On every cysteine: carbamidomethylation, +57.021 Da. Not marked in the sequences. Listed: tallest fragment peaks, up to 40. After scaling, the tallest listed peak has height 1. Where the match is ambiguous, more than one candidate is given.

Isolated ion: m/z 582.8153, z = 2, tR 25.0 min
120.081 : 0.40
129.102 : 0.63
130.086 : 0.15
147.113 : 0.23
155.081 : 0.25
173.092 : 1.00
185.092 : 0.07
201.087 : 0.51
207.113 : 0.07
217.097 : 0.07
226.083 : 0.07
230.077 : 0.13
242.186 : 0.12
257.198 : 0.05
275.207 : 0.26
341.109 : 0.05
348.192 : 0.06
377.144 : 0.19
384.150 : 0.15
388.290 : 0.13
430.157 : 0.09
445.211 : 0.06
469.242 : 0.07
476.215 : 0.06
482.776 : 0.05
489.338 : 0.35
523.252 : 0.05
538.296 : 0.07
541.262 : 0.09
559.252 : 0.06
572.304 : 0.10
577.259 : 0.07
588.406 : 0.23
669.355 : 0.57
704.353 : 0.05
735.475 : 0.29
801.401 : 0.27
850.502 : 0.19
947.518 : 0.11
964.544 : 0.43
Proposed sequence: AENDFVTLKK
Est. probability: 0.99
Next best: none
Molecular formula: C52H85N13O17; Theoretical neutral mass: 1163.6186 Da; Precursor mass error: -2.2 ppm; Bonds covered: 8 of 9; Protein: Keratin, type II cytoskeletal 2 epidermal (KRT2, P35908); Taxon: Homo sapiens; Specificity: one end was not made by the enzyme
What each peak is: immonium F 120.081 | y1-H2O 129.102 | y1-NH3 130.086 | y1 147.113 | a2 173.092 | b2 201.087 | internal-ND 230.077 | internal-LK 242.186 | y2-H2O 257.198 | y2 275.207 | internal-FVT 348.192 | internal-NDF 377.144 | y3 388.290 | b4 430.157 | internal-NDFV 476.215 | y8 2+ 482.776 | y4 489.338 | y9-H2O 2+ 538.296 | y5 588.406 | y6 735.475 | y7 850.502 | y8-NH3 947.518 | y8 964.544

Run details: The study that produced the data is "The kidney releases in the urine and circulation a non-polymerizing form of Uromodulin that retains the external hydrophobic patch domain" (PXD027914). The sample was obtained from Homo sapiens. Sample details: material: urine; method: Orbitrap Exploris 480, FAIMS 3 compensation voltages, 180 min gradient. Proteins were digested with trypsin. Note that fragmentation was by HCD.